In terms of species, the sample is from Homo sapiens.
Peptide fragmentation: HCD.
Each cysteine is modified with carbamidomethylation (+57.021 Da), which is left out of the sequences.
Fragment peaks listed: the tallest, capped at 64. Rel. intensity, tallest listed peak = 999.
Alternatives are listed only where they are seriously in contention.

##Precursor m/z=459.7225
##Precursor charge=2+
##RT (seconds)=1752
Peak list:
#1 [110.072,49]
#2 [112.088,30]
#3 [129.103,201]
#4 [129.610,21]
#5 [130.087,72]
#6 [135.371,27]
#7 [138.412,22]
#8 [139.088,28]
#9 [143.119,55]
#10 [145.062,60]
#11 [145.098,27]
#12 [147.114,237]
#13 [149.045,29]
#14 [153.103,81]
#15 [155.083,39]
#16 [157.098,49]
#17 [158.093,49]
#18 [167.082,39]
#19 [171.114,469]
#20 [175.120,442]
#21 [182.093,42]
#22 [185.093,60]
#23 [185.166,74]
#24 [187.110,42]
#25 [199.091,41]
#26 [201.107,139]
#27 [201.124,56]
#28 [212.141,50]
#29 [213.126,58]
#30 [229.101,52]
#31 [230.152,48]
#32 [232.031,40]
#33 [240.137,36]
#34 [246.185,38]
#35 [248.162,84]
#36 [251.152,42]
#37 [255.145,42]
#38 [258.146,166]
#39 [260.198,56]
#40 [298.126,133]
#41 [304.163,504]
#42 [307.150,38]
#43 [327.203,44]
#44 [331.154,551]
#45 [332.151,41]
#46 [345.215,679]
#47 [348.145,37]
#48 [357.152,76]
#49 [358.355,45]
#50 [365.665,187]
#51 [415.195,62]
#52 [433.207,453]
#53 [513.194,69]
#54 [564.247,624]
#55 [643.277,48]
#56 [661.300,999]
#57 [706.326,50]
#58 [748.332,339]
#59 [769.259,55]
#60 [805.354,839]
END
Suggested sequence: IGSPMEER
Assignment confidence: very strong
Next best: -
PTMs: none
Calculated mass: 917.4277 Da
Error: +3.0 ppm
Bond coverage: 7 of 7
Residues whose order the peaks leave open: none
Labelled peaks:
112.088 imm R-NH3
143.119 a2+
145.062 int. GS
153.103 b2-H2O+
157.098 int. SP-CO
158.093 y1-NH3+
167.082 int. SP-H2O
171.114 b2+
175.120 y1+
185.093 int. SP
201.107 int. PM-CO
229.101 int. PM
230.152 a3+
240.137 b3-H2O+
258.146 b3+
304.163 y2+
331.154 y5++
365.665 y6-H2O++
415.195 y3-H2O+
433.207 y3+
564.247 y4+
661.300 y5+
748.332 y6+
805.354 y7+